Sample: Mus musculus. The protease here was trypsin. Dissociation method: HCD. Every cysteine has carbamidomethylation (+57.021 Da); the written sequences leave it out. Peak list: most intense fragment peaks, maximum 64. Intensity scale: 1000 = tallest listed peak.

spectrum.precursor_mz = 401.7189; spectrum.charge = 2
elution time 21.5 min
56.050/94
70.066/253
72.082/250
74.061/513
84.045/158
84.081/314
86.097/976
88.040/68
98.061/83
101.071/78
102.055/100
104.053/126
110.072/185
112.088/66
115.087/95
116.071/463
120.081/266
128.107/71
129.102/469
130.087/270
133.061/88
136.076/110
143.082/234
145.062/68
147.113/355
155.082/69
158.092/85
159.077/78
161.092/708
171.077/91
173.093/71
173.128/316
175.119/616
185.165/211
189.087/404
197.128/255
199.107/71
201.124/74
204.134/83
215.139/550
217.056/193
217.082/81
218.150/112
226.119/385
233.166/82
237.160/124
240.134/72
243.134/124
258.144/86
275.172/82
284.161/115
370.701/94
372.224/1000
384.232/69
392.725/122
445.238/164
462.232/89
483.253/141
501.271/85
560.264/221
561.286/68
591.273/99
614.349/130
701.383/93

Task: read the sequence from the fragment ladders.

The precursor's neutral mass is 801.423 Da, given m/z 401.7189 and charge 2+.

y series | from C-terminus | start H2O + H+ (19.018):
y1 147.113: +128.095 = K
y2 275.172: +128.059 = Q
y3 372.224: +97.052 = P
y4 501.271: +129.047 = E
y5 614.349: +113.078 = L/I
y6 701.383: +87.034 = S
What is left from the last y ion to MH+: 101.05 = T

TSLEPQK matches; calculated mass 801.423 Da. The steps do not tell L from I, so the letters chosen there are not shown by the ladders.

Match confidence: near certain
Marked peaks: 372.224 (y3) | 86.097 (immonium L/I) | 161.092 (a2) | 74.061 (a1) | 129.102 (y1-H2O) | 189.087 (b2) | 147.113 (y1) | 84.081 (immonium K-NH3) | 130.087 (y1-NH3) | 70.066 (immonium P) | 84.045 (immonium E-H2O) | 483.253 (y4-H2O) | 614.349 (y5) | 284.161 (b3-H2O) | 102.055 (immonium E) | 701.383 (y6) | 171.077 (b2-H2O) | 258.144 (y2-NH3) | 501.271 (y4) | 275.172 (y2) | 101.071 (immonium Q)